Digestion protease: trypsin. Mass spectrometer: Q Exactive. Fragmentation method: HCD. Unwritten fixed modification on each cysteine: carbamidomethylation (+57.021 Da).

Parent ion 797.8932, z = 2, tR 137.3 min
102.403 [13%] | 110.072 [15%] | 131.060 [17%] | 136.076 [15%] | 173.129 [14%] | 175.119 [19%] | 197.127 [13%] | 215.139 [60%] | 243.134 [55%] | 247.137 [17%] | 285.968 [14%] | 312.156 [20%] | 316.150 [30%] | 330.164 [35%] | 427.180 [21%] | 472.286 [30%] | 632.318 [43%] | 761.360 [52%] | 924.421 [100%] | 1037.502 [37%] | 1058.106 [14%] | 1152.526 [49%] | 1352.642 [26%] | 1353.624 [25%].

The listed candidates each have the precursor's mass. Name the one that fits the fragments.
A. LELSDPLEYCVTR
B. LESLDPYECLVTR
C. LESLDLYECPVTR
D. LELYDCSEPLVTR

LESLDLYECPVTR, candidate C. Matching the b and y ions to the spectrum gives 5 for A, 6 for B, 10 for C and 3 for D.

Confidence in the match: high, 99%
Labelled peaks: 136.076 imm. Y | 175.119 y_1+ | 197.127 int PV | 215.139 a_2+ | 243.134 b_2+ | 312.156 b_3-H2O+ | 316.150 int SLD | 330.164 b_3+ | 472.286 y_4+ | 632.318 y_5+ | 761.360 y_6+ | 924.421 y_7+ | 1037.502 y_8+ | 1152.526 y_9+ | 1352.642 y_11+